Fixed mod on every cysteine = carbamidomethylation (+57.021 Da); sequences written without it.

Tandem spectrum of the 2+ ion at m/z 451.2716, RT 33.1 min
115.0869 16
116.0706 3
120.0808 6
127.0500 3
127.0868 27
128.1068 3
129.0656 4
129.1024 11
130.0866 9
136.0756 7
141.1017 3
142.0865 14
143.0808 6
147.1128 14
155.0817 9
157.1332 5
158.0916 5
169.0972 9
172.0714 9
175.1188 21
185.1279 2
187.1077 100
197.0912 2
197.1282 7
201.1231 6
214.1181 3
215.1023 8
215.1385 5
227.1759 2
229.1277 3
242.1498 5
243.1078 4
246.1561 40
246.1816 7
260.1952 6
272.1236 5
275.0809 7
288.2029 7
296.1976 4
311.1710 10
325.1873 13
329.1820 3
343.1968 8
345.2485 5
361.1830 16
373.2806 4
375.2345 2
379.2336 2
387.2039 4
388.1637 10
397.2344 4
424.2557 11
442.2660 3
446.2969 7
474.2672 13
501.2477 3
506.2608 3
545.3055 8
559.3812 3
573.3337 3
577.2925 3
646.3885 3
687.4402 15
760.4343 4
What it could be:
#1 DVGAITVVK (prob. 0.99)
Error: +0.7 ppm | Matched intensity: 36% | Backbone bonds with an ion: 7 of 8 | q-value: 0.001 | Species: Phaeodactylum tricornutum | Neutral mass: 900.529 Da | Stretches of unproven order: D1-V2
Marked peaks: 129.1024 is y1-H2O, 130.0866 is y1-NH3, 147.1128 is y1, 187.1077 is a2, 197.0912 is b2-H2O, 215.1023 is b2, 215.1385 is y4-NH3^2, 242.1498 is internal GAI, 246.1816 is y2, 272.1236 is b3, 343.1968 is internal GAIT, 345.2485 is y3, 442.2660 is p-H2O^2, 446.2969 is y4, 559.3812 is y5, 687.4402 is y7

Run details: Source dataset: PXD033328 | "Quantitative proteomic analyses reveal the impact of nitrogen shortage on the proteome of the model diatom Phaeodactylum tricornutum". The sample was taken from Phaeodactylum tricornutum. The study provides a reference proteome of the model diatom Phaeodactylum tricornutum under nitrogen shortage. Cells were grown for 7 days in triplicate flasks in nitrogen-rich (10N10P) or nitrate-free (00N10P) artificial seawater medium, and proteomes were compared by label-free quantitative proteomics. Sample conditions: strain: Pt1 CCMP2561; material: cells; time: 7 days. Proteins were digested with trypsin. Acquired on Q Exactive HF with HCD.